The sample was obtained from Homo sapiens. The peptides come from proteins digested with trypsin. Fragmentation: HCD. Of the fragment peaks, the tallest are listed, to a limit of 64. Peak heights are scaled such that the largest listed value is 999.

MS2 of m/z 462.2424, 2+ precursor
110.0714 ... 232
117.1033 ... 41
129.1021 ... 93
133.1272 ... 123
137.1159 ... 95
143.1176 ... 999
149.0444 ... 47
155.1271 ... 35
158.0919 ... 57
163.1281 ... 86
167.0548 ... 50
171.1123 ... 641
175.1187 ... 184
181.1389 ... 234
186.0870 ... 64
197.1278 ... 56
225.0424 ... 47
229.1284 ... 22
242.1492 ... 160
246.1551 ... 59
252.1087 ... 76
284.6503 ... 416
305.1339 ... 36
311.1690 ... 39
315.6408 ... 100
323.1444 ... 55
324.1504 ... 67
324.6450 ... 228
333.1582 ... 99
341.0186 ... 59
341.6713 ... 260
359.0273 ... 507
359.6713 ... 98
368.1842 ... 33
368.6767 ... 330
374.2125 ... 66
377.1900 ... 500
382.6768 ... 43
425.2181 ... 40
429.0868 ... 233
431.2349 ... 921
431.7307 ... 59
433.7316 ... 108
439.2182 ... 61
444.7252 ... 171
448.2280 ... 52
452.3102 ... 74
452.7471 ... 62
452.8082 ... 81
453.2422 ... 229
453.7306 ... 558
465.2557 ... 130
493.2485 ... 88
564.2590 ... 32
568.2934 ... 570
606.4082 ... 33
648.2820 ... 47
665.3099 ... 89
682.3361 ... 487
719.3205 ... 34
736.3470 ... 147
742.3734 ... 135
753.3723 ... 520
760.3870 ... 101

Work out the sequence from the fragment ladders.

With a charge of 2+, the precursor at m/z 462.2424 amounts to 922.470 Da as a neutral molecule.

y ladder as read from the C-terminus, with water plus a proton (19.018) as the base:
y1 175.1187: +156.1009 = R
y2 246.1551: +71.0364 = A
y3 374.2125: +128.0574 = Q
y4 431.2349: +57.0224 = G
y5 568.2934: +137.0585 = H
y6 682.3361: +114.0427 = N
y7 753.3723: +71.0362 = A
Remaining mass between the last y ion and MH+: 170.11 = a gap, perhaps A + V, or G + L/I

From a start of one proton (1.007), the b ions read from the N-terminal end:
b2 171.1123: +170.1050 = a gap, perhaps A + V, or G + L/I
b3 242.1492: +71.0369 = A
b5 493.2485: +251.0993 = a gap, perhaps H + N

Reading, N- to C-terminus: {170.1050}ANHGQAR (unresolved stretches are given as masses).

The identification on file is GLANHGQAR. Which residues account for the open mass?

- GL: calculated 170.106, observed 170.1050
Total: 922.473 Da calculated, 922.470 Da from the precursor.

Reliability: very high, 99%
Explained peaks: 110.0714 = imm(H), 143.1176 = a2, 158.0919 = y1-NH3, 171.1123 = b2, 175.1187 = y1, 186.0870 = int(AN), 229.1284 = y2-NH3, 242.1492 = b3, 246.1551 = y2, 252.1087 = int(NH), 284.6503 = y5++, 323.1444 = int(ANH), 333.1582 = y6-NH3++, 341.6713 = y6++, 368.6767 = y7-NH3++, 374.2125 = y3, 377.1900 = y7++, 425.2181 = y8-NH3++, 431.2349 = y4, 433.7316 = y8++, 453.2422 = precursor-H2O++, 453.7306 = precursor-NH3++, 465.2557 = a5, 493.2485 = b5, 568.2934 = y5, 665.3099 = y6-NH3, 682.3361 = y6, 736.3470 = y7-NH3, 753.3723 = y7